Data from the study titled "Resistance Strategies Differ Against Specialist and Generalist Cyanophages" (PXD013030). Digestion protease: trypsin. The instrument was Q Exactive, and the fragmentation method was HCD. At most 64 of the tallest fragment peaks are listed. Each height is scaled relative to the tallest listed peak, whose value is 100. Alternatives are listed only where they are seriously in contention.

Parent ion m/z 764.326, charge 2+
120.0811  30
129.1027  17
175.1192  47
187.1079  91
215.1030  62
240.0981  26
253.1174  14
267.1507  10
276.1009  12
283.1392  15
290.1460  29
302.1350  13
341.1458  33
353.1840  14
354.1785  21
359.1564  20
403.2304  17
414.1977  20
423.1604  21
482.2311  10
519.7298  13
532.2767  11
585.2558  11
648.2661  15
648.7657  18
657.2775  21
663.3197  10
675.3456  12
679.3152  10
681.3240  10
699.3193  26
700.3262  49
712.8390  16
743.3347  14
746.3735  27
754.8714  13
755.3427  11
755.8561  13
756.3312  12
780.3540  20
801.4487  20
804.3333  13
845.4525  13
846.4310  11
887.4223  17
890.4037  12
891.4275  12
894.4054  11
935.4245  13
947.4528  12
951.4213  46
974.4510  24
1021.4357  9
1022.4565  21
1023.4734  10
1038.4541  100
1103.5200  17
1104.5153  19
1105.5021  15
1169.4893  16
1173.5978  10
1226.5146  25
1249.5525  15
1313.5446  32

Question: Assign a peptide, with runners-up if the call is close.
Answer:
1. DVSGMSGNTM[+15.9949]EIDR, probability 99%

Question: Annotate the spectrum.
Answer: 175.1192 = y1 | 290.1460 = y2 | 403.2304 = y3 | 532.2767 = y4 | 679.3152 = y5 | 780.3540 = y6 | 894.4054 = y7 | 951.4213 = y8 | 1038.4541 = y9 | 519.7298 = y9++ | 1169.4893 = y10 | 585.2558 = y10++ | 1226.5146 = y11 | 1313.5446 = y12 | 657.2775 = y12++ | 215.1030 = b2 | 302.1350 = b3 | 359.1564 = b4 | 887.4223 = y8-CH4SO | 974.4510 = y9-CH4SO | 1021.4357 = y9-NH3 | 1105.5021 = y10-CH4SO | 1249.5525 = y12-CH4SO | 648.2661 = y12-H2O++ | 648.7657 = y12-NH3++ | 341.1458 = b4-H2O | 187.1079 = a2 | 276.1009 = int(SGM)

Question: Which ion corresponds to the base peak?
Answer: The signal at m/z 1038.4541 is annotated y9: the last 9 residues (SGNTMEIDR), charge 1+.